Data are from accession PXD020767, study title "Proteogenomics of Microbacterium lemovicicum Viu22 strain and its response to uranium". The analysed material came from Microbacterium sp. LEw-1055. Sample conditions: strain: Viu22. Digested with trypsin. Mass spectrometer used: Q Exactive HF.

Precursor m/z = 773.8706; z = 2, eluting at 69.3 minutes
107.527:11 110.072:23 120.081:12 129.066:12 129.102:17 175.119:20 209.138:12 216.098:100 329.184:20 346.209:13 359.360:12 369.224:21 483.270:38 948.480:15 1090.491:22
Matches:
* TNLQFMDVDNPPR 0.99
Elemental formula: C66H103N19O22S; Calculated monoisotopic mass: 1545.7246 Da; Share of listed intensity explained: 67%; Bonds covered: 6 of 12; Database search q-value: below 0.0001; Order not shown by the fragments: T1-N2, F5-D9
Fragment matches: 120.081: imm F, 175.119: y(1), 216.098: b(2), 329.184: b(3), 369.224: y(3), 483.270: y(4), 1090.491: y(9)